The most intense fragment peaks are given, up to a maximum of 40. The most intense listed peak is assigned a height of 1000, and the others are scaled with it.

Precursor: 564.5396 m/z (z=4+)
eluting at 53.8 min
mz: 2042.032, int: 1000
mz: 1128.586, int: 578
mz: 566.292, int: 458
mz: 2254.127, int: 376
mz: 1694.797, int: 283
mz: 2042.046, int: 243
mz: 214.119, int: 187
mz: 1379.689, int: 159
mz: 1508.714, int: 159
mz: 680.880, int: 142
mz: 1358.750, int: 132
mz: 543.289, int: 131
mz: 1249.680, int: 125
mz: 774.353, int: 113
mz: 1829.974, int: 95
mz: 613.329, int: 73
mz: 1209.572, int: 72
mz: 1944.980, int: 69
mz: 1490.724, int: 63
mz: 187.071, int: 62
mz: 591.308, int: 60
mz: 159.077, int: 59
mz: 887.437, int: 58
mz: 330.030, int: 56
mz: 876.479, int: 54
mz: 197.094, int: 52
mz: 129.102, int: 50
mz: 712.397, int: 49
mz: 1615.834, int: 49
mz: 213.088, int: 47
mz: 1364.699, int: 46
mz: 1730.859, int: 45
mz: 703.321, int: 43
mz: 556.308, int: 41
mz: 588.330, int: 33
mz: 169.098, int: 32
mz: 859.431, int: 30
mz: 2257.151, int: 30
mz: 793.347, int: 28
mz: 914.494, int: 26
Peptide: VNPDVDAGTHPYISTGLKENK [0.90]
Chemical formula: C98H155N27O34
Calculated monoisotopic mass: 2254.1230 Da
Error: +2.8 ppm
Matched intensity: 32%
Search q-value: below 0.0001
Fragment ions:
* 876.479 = y(8)
* 1249.680 = y(11)
* 1615.834 = y(15)
* 1730.859 = y(16)
* 1829.974 = y(17)
* 1944.980 = y(18)
* 2042.032 = y(19)
* 214.119 = b(2)
* 129.102 = y(1)-H2O
* 197.094 = b(2)-NH3

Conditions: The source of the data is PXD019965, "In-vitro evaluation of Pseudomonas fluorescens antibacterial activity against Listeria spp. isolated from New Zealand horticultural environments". organism=Pseudomonas fluorescens. Recorded for this sample: material: cells; medium: BHI broth; time: 24 h growth; extract: whole-cell lysate, tryptic digest. The digest was prepared with trypsin. Mass spectrometer used: TripleTOF 6600.